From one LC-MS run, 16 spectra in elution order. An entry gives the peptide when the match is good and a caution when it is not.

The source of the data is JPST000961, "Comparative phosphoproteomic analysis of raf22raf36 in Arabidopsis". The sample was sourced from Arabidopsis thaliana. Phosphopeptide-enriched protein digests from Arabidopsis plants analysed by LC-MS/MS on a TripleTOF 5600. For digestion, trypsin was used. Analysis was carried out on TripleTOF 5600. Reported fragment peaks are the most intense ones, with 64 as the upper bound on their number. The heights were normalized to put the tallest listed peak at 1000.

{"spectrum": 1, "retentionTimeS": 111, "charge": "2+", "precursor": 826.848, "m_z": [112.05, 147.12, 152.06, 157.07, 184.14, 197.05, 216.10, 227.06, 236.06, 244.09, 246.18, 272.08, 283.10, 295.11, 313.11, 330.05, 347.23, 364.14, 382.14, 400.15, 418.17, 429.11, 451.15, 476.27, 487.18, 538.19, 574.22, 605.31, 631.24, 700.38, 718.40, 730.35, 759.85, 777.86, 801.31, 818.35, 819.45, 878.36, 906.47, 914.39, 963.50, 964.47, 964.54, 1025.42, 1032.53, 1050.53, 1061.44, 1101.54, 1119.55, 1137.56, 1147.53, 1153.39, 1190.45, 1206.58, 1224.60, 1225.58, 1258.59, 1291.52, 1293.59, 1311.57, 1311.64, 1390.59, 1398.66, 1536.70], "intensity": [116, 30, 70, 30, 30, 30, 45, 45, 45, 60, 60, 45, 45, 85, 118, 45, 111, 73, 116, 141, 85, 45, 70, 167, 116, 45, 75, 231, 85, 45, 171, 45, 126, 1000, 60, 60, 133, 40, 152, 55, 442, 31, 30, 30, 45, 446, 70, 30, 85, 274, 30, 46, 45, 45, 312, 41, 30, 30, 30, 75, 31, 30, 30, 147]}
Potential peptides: {"SS(ph)SSSSSGSTLEETVK": "60%", "S(ph)SSSSSSGSTLEETVK": "35%"}
Too few site-determining ions to place the modification firmly.
Peak annotations under the best match:
244.09: b3-H3PO4
246.18: y2
347.23: y3
429.11: b4
476.27: y4
605.31: y5
700.38: y6-H2O
718.40: y6
777.86: precursor-H3PO4++
819.45: y7
906.47: y8
963.50: y9
1032.53: y10-H2O
1050.53: y10
1119.55: y11-H2O
1137.56: y11
1206.58: y12-H2O
1224.60: y12
1293.59: y13-H2O
1311.64: y13
1398.66: y14

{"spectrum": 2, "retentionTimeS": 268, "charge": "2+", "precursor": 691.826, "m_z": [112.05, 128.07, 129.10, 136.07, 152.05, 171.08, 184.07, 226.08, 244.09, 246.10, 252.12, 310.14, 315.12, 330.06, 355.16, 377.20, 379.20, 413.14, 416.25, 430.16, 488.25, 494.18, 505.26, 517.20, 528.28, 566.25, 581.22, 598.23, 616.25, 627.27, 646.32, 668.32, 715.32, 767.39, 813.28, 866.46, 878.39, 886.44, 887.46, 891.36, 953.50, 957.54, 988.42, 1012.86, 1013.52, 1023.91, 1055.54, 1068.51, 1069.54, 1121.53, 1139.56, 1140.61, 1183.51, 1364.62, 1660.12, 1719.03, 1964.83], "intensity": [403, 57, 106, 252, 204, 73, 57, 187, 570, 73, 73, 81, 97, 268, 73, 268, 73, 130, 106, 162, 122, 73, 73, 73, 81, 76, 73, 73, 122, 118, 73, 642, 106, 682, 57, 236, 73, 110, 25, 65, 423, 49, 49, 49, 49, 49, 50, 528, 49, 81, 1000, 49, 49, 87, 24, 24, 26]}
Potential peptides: {"N(deam)QADSVVYQTEK": "80%", "NQ(deam)ADSVVYQTEK": "15%"}
Too few site-determining ions to place the modification firmly.
Peak annotations under the best match:
129.10: y1-H2O
226.08: b2-H2O
244.09: b2
315.12: b3
377.20: y3
430.16: b4
505.26: y4
517.20: b5
616.25: b6
668.32: y5
715.32: b7
767.39: y6
866.46: y7
878.39: b8
953.50: y8
988.42: b9-H2O
1068.51: y9
1121.53: y10-H2O
1139.56: y10

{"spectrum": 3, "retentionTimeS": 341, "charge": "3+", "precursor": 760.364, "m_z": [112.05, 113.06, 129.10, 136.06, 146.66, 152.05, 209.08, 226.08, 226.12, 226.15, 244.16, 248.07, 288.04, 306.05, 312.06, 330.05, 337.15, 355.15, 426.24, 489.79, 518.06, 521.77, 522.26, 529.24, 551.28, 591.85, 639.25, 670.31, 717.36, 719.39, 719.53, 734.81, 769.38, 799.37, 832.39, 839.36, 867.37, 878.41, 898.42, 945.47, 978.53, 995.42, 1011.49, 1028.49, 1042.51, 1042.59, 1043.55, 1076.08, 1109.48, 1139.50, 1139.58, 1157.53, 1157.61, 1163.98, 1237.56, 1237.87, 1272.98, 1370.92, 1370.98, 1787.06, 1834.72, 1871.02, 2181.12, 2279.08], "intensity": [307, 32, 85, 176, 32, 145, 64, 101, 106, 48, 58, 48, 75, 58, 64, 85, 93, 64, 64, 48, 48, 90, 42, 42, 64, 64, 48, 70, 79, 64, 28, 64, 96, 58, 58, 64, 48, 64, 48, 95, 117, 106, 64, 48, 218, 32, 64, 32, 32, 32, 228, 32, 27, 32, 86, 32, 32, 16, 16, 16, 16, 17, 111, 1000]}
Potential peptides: {"S(ph)RLSDEVQNKPPEQVTM(ox)PK": "70%", "SRLS(ph)DEVQNKPPEQVTM(ox)PK": "30%"}
Too few site-determining ions to place the modification firmly.
Peak annotations under the best match:
129.10: y1-H2O
244.16: y2
521.77: y9++
551.28: internal-PPEQV
639.25: b5
670.31: b6-H3PO4
719.39: y6
769.38: b7-H3PO4
839.36: a7
867.37: b7
945.47: y8
978.53: y9-CH4SO
995.42: b8
1011.49: b9-H3PO4
1042.51: y9
1109.48: b9
1139.58: b10-H3PO4
1237.56: b10
2279.08: precursor

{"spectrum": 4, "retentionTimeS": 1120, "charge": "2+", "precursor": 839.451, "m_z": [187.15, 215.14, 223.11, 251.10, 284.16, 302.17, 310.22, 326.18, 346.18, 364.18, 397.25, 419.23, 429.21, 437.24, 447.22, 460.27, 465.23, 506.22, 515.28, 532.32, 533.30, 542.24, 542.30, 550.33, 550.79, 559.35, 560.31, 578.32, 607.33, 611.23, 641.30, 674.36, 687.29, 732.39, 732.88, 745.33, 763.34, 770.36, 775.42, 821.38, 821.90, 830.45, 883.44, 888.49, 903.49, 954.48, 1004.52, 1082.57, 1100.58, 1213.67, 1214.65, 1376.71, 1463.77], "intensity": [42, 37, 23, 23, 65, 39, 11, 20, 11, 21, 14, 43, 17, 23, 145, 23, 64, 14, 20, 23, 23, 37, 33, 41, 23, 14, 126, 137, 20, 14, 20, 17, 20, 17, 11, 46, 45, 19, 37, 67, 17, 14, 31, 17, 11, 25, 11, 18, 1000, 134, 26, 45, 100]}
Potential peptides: {"TLSYLPDLTDVELAK": "99%"}
Theoretical neutral mass: 1676.8873 Da | Intensity explained: 78% | Backbone bonds with an ion: 9 of 14
Peak annotations:
187.15: a2
215.14: b2
223.11: internal-SY-CO
251.10: internal-SY
284.16: b3-H2O
302.17: b3
346.18: internal-LSY-H2O
364.18: internal-LSY
437.24: a4
447.22: b4-H2O
460.27: y4
465.23: b4
550.79: y10++
559.35: y5
560.31: b5-H2O
578.32: b5
607.33: y11++
674.36: y6
732.39: y13++
775.42: y7
830.45: precursor-H2O++
888.49: y8
903.49: b8
1004.52: b9
1082.57: y10-H2O
1100.58: y10
1213.67: y11
1376.71: y12
1463.77: y13

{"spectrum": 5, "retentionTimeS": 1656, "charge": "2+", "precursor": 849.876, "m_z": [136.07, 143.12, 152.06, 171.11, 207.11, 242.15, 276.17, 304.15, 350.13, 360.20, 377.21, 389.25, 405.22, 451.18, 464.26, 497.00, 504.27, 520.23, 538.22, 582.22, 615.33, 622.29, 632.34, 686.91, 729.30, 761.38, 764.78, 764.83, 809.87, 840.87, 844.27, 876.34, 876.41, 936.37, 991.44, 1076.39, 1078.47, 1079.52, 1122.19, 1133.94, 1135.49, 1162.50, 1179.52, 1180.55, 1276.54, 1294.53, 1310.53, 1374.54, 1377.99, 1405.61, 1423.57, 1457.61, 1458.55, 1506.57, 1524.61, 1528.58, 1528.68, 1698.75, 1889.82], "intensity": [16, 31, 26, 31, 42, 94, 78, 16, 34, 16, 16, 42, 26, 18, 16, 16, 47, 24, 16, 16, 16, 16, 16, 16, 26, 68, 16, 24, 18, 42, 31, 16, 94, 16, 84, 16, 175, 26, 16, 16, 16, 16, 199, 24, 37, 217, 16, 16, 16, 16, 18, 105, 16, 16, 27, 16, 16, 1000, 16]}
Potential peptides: {"GLAYDTSDDQ(deam)QDITR": "95%", "GLAYDTSDDQQ(deam)DITR": "5%"}
Too few site-determining ions to place the modification firmly.
Theoretical neutral mass: 1697.7380 Da | Intensity explained: 80% | Backbone bonds with an ion: 13 of 14
Peak annotations under the best match:
143.12: a2
242.15: b3
276.17: y2
350.13: internal-AYD
389.25: y3
405.22: b4
451.18: internal-AYDT
504.27: y4
520.23: b5
632.34: y5
729.30: y12++
761.38: y6
764.83: y13++
840.87: precursor-H2O++
876.41: y7
991.44: y8
1078.47: y9
1162.50: y10-NH3
1179.52: y10
1276.54: y11-H2O
1294.53: y11
1423.57: b13
1457.61: y12
1524.61: b14
1698.75: precursor

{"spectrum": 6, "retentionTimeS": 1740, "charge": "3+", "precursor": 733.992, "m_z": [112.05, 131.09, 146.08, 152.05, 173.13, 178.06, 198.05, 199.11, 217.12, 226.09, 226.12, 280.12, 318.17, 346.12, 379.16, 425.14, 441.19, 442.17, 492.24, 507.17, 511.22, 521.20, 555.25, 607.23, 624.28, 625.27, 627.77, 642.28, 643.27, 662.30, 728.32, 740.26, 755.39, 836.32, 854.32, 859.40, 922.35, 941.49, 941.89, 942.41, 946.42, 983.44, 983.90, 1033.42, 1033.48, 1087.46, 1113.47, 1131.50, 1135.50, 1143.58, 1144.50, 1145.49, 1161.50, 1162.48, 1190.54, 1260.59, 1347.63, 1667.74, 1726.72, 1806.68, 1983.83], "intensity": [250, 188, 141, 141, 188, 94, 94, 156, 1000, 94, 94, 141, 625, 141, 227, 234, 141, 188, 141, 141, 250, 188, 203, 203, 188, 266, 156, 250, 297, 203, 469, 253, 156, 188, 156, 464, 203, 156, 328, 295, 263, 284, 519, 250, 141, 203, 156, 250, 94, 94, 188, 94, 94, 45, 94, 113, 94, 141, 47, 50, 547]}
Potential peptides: {"TVGS(ph)SNNISVQSSPSHGYTPT": "30%", "T(ph)VGSSNNISVQSSPSHGYTPT": "30%", "TVGSS(ph)NNISVQSSPSHGYTPT": "30%"}
Too few site-determining ions to place the modification firmly.
Peak annotations under the best match:
199.11: y2-H2O
217.12: y2
318.17: y3
425.14: b4
642.28: b7-H3PO4
728.32: precursor-NH3+++
740.26: b7
836.32: b8-NH3
859.40: y8
922.35: b9-H2O
941.89: b18++
946.42: y9
983.90: b19-NH3++
1144.50: y11-NH3
1161.50: y11
1260.59: y12
1347.63: y13
1983.83: b19

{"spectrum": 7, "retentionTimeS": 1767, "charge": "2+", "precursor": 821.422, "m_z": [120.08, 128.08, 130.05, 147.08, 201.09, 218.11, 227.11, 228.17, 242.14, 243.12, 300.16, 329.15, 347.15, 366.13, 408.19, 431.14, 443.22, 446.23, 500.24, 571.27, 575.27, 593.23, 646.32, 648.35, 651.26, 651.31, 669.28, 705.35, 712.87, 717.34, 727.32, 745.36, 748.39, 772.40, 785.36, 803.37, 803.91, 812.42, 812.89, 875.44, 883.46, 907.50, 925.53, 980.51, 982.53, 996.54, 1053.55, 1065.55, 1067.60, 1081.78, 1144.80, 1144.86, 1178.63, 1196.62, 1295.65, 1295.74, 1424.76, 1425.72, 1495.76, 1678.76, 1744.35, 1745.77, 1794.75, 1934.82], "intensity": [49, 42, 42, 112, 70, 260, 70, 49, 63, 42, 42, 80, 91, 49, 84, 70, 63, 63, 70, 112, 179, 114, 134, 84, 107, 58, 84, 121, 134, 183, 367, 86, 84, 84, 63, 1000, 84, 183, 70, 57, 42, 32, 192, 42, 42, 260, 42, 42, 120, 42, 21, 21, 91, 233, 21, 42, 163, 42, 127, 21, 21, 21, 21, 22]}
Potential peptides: {"GQGSIQQLLAAEVEAQ": "99%"}
Theoretical neutral mass: 1640.8370 Da | Intensity explained: 36% | Backbone bonds with an ion: 9 of 15
Peak annotations:
130.05: y1-NH3
147.08: y1
218.11: y2
329.15: y3-H2O
347.15: y3
443.22: b5
446.23: y4
575.27: y5
717.34: y7
812.42: b8
907.50: b9-H2O
996.54: b10
1053.55: y10-H2O
1067.60: b11
1178.63: b12-H2O
1196.62: b12
1424.76: b14
1495.76: b15

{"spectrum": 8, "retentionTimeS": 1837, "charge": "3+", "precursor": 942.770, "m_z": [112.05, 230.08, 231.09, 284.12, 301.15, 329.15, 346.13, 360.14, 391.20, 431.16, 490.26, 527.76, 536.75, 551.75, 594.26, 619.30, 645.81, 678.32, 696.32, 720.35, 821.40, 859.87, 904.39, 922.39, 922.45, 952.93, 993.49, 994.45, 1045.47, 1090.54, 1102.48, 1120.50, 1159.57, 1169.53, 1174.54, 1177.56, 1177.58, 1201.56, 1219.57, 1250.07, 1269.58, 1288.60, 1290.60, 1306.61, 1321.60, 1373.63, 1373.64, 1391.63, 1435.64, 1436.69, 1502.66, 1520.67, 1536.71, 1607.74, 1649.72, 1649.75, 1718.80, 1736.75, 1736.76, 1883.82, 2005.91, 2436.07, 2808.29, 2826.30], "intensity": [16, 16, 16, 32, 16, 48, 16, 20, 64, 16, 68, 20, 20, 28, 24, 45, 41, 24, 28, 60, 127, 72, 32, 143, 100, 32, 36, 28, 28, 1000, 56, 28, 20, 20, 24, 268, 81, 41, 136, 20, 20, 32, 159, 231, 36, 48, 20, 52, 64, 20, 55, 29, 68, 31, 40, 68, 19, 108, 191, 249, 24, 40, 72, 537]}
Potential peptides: {"N(deam)NVPEHETPTVATEESPATTTEVTDR": "80%", "NN(deam)VPEHETPTVATEESPATTTEVTDR": "20%"}
Too few site-determining ions to place the modification firmly.
Peak annotations under the best match:
230.08: b2
301.15: a3
329.15: b3
346.13: internal-EES
360.14: internal-TEE
391.20: y3
490.26: y4
551.75: b10-H2O++
619.30: y5
645.81: b12++
696.32: b13++
720.35: y6
821.40: y7
859.87: b16-H2O++
904.39: b8-H2O
922.39: b8
922.45: y8
952.93: b18++
993.49: y9
994.45: b19-H2O++
1045.47: b20-NH3++
1090.54: y10
1102.48: b10-H2O
1120.50: b10
1159.57: y11-H2O
1177.56: y11
1201.56: b11-H2O
1219.57: b11
1288.60: y12-H2O
1290.60: b12
1306.61: y12
1373.63: b13-H2O
1391.63: b13
1435.64: y13
1502.66: b14-H2O
1520.67: b14
1536.71: y14
1607.74: y15
1649.72: b15
1736.76: b16
2005.91: b19
2436.07: b23
2826.30: precursor

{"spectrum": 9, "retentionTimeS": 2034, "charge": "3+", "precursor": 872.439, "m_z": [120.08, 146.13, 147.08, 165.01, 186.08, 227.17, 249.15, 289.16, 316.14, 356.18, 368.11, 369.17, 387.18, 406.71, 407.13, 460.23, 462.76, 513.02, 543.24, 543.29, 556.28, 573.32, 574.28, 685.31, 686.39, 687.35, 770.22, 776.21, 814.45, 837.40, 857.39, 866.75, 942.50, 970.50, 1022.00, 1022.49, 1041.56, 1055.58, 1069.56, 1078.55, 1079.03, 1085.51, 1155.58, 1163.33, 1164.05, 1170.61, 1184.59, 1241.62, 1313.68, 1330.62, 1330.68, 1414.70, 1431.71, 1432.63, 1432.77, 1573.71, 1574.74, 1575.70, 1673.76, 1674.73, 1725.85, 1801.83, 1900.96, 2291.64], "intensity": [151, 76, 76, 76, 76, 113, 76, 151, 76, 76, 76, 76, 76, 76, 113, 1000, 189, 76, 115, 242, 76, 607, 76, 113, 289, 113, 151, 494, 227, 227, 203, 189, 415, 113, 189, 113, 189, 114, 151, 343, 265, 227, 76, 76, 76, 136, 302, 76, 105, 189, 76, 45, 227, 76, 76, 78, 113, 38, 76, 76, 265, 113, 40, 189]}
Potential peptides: {"GRDTLGQEIN(deam)VTC(cam)EVQQLLGNNR": "90%"}
Theoretical neutral mass: 2614.2769 Da | Intensity explained: 54% | Backbone bonds with an ion: 13 of 22 | From protein: ATP synthase subunit beta, chloroplastic (atpB, P19366) | Organism: Arabidopsis thaliana
Peak annotations:
227.17: internal-LL
289.16: y2
460.23: y4
543.29: b5
556.28: y5-NH3
573.32: y5
686.39: y6
814.45: y7
837.40: b15++
866.75: precursor-NH3+++
942.50: y8
970.50: b9
1022.00: b18++
1041.56: y9
1078.55: b19++
1085.51: b10
1164.05: b21++
1170.61: y10
1184.59: b11
1330.68: y11
1414.70: y12-NH3
1431.71: y12
1673.76: b15
1801.83: b16

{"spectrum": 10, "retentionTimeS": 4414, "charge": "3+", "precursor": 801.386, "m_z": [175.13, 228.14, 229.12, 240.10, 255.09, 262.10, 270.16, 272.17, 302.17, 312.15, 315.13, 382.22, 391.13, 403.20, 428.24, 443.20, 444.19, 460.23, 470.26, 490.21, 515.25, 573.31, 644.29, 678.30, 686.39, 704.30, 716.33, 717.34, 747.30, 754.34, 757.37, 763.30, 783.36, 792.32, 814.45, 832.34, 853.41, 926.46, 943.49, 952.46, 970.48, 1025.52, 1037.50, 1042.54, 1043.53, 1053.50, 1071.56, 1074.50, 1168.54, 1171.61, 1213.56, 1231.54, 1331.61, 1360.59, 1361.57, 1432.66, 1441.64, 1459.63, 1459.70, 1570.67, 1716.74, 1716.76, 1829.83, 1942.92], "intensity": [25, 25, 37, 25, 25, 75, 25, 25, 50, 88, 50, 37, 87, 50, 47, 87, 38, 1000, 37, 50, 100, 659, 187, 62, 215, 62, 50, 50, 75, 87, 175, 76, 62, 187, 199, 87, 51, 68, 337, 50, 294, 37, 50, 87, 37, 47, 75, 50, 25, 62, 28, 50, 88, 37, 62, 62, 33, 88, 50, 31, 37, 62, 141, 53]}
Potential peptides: {"DTLGQEINVTC(cam)EVQ(deam)QLLGNNR": "90%"}
Theoretical neutral mass: 2401.1544 Da | Intensity explained: 75% | Backbone bonds with an ion: 13 of 20 | From protein: ATP synthase subunit beta, chloroplastic (atpB, P19366) | Organism: Arabidopsis thaliana
Peak annotations:
228.14: internal-IN
302.17: a3
312.15: b3-H2O
315.13: internal-GQE
391.13: internal-TC(cam)E
403.20: y3
428.24: internal-INVT
443.20: y4-NH3
460.23: y4
470.26: internal-VQ(deam)QL
515.25: b5
573.31: y5
644.29: b6
686.39: y6
757.37: b7
814.45: y7
853.41: b8-H2O
926.46: y8-NH3
943.49: y8
952.46: b9-H2O
970.48: b9
1025.52: y9-NH3
1042.54: y9
1053.50: b10-H2O
1171.61: y10
1213.56: b11-H2O
1231.54: b11
1331.61: y11
1360.59: b12
1432.66: y12
1441.64: b13-H2O
1459.70: b13
1570.67: b14-H2O
1716.76: b15
1829.83: b16
1942.92: b17

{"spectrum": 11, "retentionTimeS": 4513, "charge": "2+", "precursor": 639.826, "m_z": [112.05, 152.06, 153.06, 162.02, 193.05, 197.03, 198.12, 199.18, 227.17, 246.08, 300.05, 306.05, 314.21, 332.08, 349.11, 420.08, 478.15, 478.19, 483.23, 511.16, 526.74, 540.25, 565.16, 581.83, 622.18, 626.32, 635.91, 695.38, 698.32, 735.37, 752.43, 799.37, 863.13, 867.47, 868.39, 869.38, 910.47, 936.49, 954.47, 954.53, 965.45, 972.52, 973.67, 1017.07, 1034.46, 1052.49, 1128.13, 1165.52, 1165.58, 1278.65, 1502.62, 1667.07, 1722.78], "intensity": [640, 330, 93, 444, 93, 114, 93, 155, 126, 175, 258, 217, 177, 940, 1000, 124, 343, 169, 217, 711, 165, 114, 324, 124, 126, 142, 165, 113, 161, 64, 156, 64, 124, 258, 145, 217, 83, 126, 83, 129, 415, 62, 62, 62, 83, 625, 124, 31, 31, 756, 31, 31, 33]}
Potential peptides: unassigned

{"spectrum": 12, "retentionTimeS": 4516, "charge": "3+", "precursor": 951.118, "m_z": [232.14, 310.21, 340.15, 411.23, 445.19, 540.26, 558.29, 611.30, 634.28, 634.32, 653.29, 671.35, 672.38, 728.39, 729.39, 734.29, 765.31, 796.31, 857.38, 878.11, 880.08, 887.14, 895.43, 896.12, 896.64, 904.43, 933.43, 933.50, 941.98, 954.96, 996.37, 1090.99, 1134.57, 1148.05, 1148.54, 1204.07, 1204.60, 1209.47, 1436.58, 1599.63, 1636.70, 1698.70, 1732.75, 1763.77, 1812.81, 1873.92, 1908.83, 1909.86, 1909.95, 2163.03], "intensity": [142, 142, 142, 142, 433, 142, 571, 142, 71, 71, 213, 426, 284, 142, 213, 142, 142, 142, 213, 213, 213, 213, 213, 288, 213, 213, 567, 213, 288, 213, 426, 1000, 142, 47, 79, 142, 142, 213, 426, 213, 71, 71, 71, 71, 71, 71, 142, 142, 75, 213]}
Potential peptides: not identified

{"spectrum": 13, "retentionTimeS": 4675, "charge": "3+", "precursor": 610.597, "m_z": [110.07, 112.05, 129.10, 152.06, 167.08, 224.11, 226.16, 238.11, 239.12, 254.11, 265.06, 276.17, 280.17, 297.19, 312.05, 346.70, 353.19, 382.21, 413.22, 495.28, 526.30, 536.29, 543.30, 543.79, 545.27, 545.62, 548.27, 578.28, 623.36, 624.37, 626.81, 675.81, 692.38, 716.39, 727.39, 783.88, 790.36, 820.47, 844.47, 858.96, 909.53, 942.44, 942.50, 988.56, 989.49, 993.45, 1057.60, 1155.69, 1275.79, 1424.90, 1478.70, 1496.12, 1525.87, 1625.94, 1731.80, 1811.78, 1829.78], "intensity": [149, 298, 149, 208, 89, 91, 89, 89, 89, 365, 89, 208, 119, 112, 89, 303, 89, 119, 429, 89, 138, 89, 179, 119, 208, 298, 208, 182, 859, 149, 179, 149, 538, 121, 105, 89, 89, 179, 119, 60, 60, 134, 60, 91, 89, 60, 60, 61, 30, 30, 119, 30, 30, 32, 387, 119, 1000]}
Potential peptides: {"S(ph)PSKPS(ph)PAKS(ph)PIHTR": "98%"}
Theoretical neutral mass: 1828.7675 Da | Intensity explained: 47% | Backbone bonds with an ion: 9 of 14
Peak annotations:
110.07: H immonium
167.08: b2-H3PO4
254.11: b3-H3PO4
265.06: b2
276.17: y2
297.19: internal-PAK
346.70: y6-H3PO4++
382.21: b4-H3PO4
413.22: y3
526.30: y4
578.28: y10-H3PO4++
623.36: y5
626.81: y11-H3PO4++
675.81: y11++
692.38: y6-H3PO4
790.36: y6
820.47: y7-H3PO4
942.44: b9-H3PO4
988.56: y9-H3PO4
989.49: y8
1478.70: y12

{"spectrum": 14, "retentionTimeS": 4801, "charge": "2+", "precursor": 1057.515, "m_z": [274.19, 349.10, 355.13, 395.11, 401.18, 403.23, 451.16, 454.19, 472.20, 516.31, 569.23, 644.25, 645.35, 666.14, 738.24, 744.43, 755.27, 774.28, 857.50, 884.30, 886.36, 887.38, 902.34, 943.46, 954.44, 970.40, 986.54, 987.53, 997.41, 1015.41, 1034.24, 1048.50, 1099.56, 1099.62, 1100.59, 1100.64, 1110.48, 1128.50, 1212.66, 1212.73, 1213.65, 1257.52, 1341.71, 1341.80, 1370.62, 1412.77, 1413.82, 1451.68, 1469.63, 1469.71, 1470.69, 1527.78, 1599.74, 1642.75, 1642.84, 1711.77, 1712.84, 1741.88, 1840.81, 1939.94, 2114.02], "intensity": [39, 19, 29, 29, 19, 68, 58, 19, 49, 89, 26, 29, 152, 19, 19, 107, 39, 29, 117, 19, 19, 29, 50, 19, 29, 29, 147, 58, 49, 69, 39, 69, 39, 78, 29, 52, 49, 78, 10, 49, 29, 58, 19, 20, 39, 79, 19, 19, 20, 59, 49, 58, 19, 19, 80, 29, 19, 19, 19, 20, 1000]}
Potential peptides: not identified

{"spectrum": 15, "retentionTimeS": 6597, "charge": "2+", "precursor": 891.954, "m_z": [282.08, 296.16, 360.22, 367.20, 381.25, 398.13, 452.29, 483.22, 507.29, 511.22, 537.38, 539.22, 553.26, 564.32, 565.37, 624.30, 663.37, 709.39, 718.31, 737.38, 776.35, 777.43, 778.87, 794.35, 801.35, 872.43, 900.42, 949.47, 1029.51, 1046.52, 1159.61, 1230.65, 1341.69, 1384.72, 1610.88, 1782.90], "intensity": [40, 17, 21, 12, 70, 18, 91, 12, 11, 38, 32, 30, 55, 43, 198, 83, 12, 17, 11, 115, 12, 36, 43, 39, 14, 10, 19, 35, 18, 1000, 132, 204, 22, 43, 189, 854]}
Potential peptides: no peptide assigned

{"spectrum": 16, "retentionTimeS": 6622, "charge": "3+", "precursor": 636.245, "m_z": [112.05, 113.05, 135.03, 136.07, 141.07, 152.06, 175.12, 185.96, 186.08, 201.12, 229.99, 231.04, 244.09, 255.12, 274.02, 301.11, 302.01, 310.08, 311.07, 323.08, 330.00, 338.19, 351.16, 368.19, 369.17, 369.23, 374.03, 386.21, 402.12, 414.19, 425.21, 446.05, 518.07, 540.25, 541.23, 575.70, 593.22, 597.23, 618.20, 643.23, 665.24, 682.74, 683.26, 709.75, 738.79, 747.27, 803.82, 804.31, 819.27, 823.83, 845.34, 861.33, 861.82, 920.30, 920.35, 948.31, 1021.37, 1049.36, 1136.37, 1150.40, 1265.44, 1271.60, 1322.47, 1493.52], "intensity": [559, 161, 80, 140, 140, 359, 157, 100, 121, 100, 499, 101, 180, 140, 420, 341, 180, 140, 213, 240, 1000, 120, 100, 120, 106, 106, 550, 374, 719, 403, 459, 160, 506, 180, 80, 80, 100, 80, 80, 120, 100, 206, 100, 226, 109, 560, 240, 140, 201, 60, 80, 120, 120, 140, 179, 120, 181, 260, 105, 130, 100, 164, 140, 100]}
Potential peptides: {"GGADLGNGDTTC(gsh)DSYR": "90%"}
Theoretical neutral mass: 1905.7105 Da | Intensity explained: 31% | Backbone bonds with an ion: 12 of 15
Peak annotations:
175.12: y1
244.09: internal-GAD
301.11: b4
338.19: y2
386.21: a5
414.19: b5
425.21: y3
540.25: y4
575.70: y7++
709.75: y10-H2O++
747.27: y11++
803.82: y12++
861.33: y13++
948.31: y5
1049.36: y6
1150.40: y7
1265.44: y8
1322.47: y9
1493.52: y11